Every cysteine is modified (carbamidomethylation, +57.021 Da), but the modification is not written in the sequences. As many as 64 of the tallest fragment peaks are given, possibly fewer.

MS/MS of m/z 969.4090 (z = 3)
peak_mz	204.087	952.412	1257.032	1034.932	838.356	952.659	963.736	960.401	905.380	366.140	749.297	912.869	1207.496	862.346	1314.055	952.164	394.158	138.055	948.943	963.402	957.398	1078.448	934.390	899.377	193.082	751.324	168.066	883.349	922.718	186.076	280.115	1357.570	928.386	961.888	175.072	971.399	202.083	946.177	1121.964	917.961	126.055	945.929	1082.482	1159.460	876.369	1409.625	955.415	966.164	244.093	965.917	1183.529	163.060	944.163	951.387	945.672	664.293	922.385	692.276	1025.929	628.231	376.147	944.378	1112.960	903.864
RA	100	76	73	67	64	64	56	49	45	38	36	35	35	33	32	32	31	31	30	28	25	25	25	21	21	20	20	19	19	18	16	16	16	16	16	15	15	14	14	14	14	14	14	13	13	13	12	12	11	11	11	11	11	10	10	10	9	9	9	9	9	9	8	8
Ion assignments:
- a2, 175.072
- y2, 193.082
- internal NS, 202.083
- y3, 280.115
- y4-H2O, 376.147
- y4, 394.158
- b6, 628.231
- y7, 664.293
- b13++, 692.276
- b14++, 749.297
- y8, 751.324
- y9, 838.356
- b16++, 862.346
- b17-H2O++, 903.864
- b17++, 912.869
- y10-H2O, 951.387
- b18-H2O++, 960.401
- precursor-H2O+++, 963.402
- precursor-NH3+++, 963.736
- b19-H2O++, 1025.929
- b19++, 1034.932
- b20++, 1078.448
- y11, 1082.482
- b21-H2O++, 1112.960
- b21++, 1121.964
- y12, 1183.529
- b23++, 1207.496
- b24++, 1257.032
- b25++, 1314.055
- b26++, 1357.570
- y14, 1409.625
Sequence: SDNSSHPQKDDGDNPETIMSSGNVNSSS (prob. 90%)
Modifications: none; Elemental formula: C112H176N36O53S; Matched intensity: 50%; Bonds covered: 12 of 27

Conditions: The sample: organism: Mus musculus; material: brain; treatment: untreated; extract: MAX glycopeptide enrichment. Enzymatic digestion was performed using trypsin. The instrument in this experiment was Orbitrap Fusion Lumos; ions were fragmented by HCD.